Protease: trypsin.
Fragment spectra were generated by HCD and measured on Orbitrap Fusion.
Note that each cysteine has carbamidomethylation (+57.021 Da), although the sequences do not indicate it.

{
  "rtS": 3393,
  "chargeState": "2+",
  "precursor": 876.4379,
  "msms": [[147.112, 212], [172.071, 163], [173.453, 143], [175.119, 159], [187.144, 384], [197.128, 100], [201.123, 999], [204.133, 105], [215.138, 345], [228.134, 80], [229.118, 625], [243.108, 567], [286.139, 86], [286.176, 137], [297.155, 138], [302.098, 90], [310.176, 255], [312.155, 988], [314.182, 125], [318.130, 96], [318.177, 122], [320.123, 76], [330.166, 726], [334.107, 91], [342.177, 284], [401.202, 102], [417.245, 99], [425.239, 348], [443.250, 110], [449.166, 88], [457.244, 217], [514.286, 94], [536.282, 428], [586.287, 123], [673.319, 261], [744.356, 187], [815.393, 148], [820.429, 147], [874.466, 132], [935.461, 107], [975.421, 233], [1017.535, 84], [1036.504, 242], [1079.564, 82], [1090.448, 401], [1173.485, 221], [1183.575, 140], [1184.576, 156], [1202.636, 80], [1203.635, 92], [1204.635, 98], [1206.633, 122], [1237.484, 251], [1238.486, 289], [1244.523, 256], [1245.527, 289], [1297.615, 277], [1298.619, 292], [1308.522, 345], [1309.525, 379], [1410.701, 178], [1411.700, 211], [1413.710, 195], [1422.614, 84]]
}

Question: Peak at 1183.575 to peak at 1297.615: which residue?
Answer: With a residue mass of 114.043, asparagine (N) matches the gap of 114.040.

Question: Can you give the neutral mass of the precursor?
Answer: With 1.00728 as the proton mass, (m/z − 1.00728) × 2 = 1750.861 Da.

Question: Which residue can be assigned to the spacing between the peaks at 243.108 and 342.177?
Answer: The spacing comes out at 99.069. That corresponds to valine (V), residue mass 99.068.

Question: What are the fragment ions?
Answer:
mz,ion
243.11,b3
536.28,y4
1298.62,y11 13C
342.18,b4
1297.62,y11
1036.50,y9
1411.70,y12 13C
1410.70,y12
172.07,b2
175.12,y1
1184.58,y10 13C
820.43,y7
1183.58,y10
314.18,a4
935.46,y8

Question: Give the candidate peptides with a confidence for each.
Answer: GNAVINFTDANVPYTR
Probability correct: 0.99